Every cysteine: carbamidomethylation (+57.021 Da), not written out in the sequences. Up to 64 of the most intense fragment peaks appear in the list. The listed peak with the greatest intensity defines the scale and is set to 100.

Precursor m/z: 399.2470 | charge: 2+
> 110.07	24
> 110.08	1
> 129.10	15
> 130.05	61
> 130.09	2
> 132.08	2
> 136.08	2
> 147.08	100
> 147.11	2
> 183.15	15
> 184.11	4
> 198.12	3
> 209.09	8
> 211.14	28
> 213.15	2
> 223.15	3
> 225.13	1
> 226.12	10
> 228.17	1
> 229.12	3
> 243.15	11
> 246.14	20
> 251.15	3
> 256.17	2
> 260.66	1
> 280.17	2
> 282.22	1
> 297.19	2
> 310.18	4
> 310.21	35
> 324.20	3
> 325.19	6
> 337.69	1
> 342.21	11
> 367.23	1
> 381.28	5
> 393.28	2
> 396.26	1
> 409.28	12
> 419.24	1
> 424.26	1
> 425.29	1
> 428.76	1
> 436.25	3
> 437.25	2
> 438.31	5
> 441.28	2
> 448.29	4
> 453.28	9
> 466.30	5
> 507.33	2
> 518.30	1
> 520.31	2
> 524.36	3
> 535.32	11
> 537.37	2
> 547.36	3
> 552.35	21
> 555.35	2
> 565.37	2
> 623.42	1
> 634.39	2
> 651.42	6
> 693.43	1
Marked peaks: 147.08 [y1]; 438.31 [b4]; 537.37 [b5]; 651.42 [b6]; 130.05 [y1-17]; 211.14 [b4-17^2]; 634.39 [b6-17]; 623.42 [a6]; 310.21 [int PIV]; 409.28 [int PIVV]
Candidates, best first:
- KPIVVNQ: 0.65

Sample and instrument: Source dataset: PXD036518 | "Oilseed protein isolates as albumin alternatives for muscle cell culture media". Recorded for this sample: organism: Glycine max; material: soybean protein isolate; extract: alkaline extraction, acid precipitation, soluble at pH 7.2, ultrafiltration 3 kDa. Proteins were proteolysed with trypsin. Instrument: Orbitrap Exploris 480; fragmentation: HCD.